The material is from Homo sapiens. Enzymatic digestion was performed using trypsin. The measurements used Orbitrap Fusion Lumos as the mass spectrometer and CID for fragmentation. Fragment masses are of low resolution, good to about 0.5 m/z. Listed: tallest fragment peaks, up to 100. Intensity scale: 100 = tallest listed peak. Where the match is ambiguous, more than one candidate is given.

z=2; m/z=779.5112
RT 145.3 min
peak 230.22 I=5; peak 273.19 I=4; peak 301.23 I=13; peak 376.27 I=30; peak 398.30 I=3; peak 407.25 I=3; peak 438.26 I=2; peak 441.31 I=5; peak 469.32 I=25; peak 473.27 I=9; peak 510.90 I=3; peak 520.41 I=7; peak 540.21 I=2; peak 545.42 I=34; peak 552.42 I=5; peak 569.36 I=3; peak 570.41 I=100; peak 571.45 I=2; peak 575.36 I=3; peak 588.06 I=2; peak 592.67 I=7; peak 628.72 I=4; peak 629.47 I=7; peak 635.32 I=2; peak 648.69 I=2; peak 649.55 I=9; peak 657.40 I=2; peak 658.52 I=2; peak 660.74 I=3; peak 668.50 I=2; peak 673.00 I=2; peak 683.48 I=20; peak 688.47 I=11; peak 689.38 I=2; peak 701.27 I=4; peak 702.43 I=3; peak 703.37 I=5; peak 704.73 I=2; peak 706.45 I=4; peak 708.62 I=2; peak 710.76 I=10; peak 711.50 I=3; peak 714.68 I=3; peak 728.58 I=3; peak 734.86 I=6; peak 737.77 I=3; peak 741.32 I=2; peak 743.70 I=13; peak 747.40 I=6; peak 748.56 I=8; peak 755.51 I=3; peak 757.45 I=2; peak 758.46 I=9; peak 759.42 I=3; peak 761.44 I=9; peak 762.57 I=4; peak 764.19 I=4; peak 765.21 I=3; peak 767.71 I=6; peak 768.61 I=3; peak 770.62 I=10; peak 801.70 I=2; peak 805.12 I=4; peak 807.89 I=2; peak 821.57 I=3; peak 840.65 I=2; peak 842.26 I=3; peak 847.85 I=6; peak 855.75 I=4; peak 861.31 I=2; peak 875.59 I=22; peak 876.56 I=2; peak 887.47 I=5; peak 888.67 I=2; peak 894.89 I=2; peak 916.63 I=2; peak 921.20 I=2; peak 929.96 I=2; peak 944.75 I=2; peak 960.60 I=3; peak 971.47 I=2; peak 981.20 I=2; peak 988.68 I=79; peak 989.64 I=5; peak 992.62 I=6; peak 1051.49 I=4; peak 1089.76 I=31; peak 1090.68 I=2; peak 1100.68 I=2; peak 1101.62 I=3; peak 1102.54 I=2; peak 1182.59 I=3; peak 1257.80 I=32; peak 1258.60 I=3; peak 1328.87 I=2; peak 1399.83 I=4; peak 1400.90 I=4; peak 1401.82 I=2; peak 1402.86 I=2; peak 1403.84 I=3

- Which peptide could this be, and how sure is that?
  #1 (tmt)-APAPPLVLPPK(tmt)	99%

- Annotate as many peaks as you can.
    570.41 y3
  988.68 b8
  545.42 y8(2+)
  1257.80 y10
  1089.76 y8
  376.27 y1
  469.32 b3
  875.59 b7
  683.48 y4
  301.23 b1
  770.62 prec-H2O(2+)
  758.46 b6-H2O
  473.27 y2
  748.56 a6
  629.47 y10(2+)
  992.62 y7
  441.31 a3
  552.42 y3-H2O
  989.64 b8 iso1
  273.19 a1
  759.42 b6-H2O iso1
  398.30 b2
  876.56 b7 iso1
  571.45 y3 iso1
  1090.68 y8 iso1

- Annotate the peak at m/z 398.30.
  m/z 398.30 is identified as b2, representing the first 2 residues (AP), charge 1+.

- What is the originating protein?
  Transcription initiation factor TFIID subunit 3 (TAF3, Q5VWG9), residues 649 to 659.

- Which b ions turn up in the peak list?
  b1, b2, b3, b7 and b8.